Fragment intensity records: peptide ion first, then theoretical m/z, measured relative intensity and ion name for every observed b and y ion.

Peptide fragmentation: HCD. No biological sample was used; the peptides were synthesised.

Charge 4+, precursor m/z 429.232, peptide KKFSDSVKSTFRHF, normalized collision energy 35
• 129.102	100.0 (b2²⁺)
• 166.086	21.5 (y1)
• 257.197	4.2 (b2)
• 303.145	11.5 (y2)
• 354.185	2.7 (y5²⁺)
• 370.201	8.4 (y9³⁺)
• 370.205	8.4 (b10³⁺)
• 397.701	10.8 (y6²⁺)
• 459.246	9.1 (y3)
• 461.748	26.2 (y7²⁺)
• 511.283	7.6 (y8²⁺)
• 529.276	3.8 (y13³⁺)
• 554.799	9.1 (y9²⁺)
• 554.803	9.1 (b10²⁺)
• 606.315	13.9 (y4)
• 606.325	13.9 (b5)
• 612.312	8.2 (y10²⁺)
• 655.828	31.9 (y11²⁺)
• 693.357	3.6 (b6)
• 707.362	17.1 (y5)
• 729.362	11.4 (y12²⁺)
• 794.394	50.0 (y6)
• 922.489	13.2 (y7)

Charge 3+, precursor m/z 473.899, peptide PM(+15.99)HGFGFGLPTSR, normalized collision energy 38
• 175.119	14.0 (y1)
• 191.581	1.4 (b3²⁺)
• 230.629	29.7 (y4²⁺)
• 245.095	3.2 (b2)
• 262.151	7.4 (y2)
• 322.136	4.4 (b6²⁺)
• 363.199	24.6 (y3)
• 439.176	2.6 (b4)
• 460.251	100.0 (y4)
• 573.336	3.6 (y5)
• 586.244	1.8 (b5)
• 630.357	15.8 (y6)
• 643.266	11.8 (b6)
• 834.447	2.8 (y8)
• 847.356	7.1 (b8)

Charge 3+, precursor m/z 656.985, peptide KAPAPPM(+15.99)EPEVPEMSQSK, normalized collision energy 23
• 147.113	2.0 (y1)
• 200.139	3.6 (b2)
• 234.145	1.8 (y2)
• 281.671	4.1 (b6²⁺)
• 355.189	6.6 (b7²⁺)
• 368.229	16.3 (b4)
• 403.689	74.0 (y7²⁺)
• 419.710	8.0 (b8²⁺)
• 449.235	2.3 (y4)
• 453.223	8.1 (y8²⁺)
• 465.282	3.6 (b5)
• 468.236	3.0 (b9²⁺)
• 532.758	14.8 (b10²⁺)
• 566.271	31.1 (y10²⁺)
• 580.276	7.0 (y5)
• 582.292	42.1 (b11²⁺)
• 630.792	3.4 (y11²⁺)
• 695.340	1.7 (b13²⁺)
• 752.837	3.0 (y13²⁺)
• 760.860	1.1 (b14²⁺)
• 801.363	21.9 (y14²⁺)
• 804.376	1.3 (b15²⁺)
• 806.371	100.0 (y7)
• 838.413	23.4 (b8)
• 885.408	6.0 (y16²⁺)
• 905.440	7.7 (y8)
• 911.921	2.0 (b17²⁺)
• 920.926	2.1 (y17²⁺)
• 935.466	1.3 (b9)
• 1034.482	3.8 (y9)
• 1064.508	12.8 (b10)
• 1131.535	16.5 (y10)
• 1163.577	21.2 (b11)
• 1260.578	2.2 (y11)

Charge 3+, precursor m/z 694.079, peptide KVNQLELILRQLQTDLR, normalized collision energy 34
• 175.119	15.2 (y1)
• 228.171	5.2 (b2)
• 288.203	100.0 (y2)
• 342.214	3.4 (b3)
• 403.230	0.9 (y3)
• 470.272	1.1 (b4)
• 504.278	1.0 (y4)
• 515.294	1.9 (y8²⁺)
• 571.836	2.7 (y9²⁺)
• 583.356	2.0 (b5)
• 604.380	1.3 (b10²⁺)
• 628.378	3.5 (y10²⁺)
• 632.336	2.4 (y5)
• 668.409	1.5 (b11²⁺)
• 684.920	11.0 (y11²⁺)
• 712.399	2.3 (b6)
• 724.951	1.3 (b12²⁺)
• 745.420	2.6 (y6)
• 749.441	17.1 (y12²⁺)
• 788.980	2.0 (b13²⁺)
• 805.983	18.2 (y13²⁺)
• 825.483	2.9 (b7)
• 870.012	14.7 (y14²⁺)
• 873.479	3.5 (y7)
• 897.018	25.6 (b15²⁺)
• 927.034	67.9 (y15²⁺)
• 938.567	1.7 (b8)
• 976.568	34.6 (y16²⁺)

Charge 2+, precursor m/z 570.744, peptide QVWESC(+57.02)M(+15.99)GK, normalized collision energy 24
• 147.113	1.6 (y1)
• 204.134	5.6 (y2)
• 228.134	34.7 (b2)
• 351.170	4.6 (y3)
• 414.214	5.1 (b3)
• 457.181	50.8 (y7²⁺)
• 506.715	1.5 (y8²⁺)
• 511.200	13.8 (y4)
• 543.256	2.6 (b4)
• 598.232	68.8 (y5)
• 630.288	0.6 (b5)
• 727.275	51.8 (y6)
• 913.354	100.0 (y7)
• 994.376	0.7 (b8)
• 1012.423	3.1 (y8)